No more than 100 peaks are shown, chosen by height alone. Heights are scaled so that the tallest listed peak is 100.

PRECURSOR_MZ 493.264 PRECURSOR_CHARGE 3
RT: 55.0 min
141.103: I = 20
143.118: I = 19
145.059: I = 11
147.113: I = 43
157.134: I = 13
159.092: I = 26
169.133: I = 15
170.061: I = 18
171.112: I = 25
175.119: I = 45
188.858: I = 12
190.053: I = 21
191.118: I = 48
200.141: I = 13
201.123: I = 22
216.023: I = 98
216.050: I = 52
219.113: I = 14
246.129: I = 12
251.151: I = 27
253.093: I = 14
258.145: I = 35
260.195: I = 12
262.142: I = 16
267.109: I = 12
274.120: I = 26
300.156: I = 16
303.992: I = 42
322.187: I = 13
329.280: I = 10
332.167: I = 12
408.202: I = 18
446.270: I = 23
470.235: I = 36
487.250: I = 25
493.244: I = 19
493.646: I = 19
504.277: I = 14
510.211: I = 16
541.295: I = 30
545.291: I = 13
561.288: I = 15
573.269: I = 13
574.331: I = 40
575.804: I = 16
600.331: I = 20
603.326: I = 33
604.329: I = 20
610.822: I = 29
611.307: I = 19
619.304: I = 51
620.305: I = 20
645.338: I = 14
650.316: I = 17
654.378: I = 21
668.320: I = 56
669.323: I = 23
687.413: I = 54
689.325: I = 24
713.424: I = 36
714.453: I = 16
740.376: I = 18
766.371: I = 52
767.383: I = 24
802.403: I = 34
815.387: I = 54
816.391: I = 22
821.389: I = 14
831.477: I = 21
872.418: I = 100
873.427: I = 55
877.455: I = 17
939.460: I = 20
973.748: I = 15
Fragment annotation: y1 175.119 | y6 689.325 | y7 802.403 | y8 939.460 | y8^2+ 470.235 | y11^2+ 610.822 | b2 145.059 | b3 258.145
What it could be: {"SGLAPLHLAAQEDR": 0.90}
Modified residues: none | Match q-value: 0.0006 | Organism: Bos taurus

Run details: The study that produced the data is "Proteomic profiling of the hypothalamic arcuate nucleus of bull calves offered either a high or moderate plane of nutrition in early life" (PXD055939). Derived from Bos taurus. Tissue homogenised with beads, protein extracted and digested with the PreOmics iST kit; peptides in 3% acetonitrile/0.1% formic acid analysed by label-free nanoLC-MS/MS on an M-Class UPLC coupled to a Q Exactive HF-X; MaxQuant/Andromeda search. Recorded for this sample: material: hypothalamic arcuate nucleus. Peptides were generated by digestion with trypsin. The spectra were recorded with HCD fragmentation.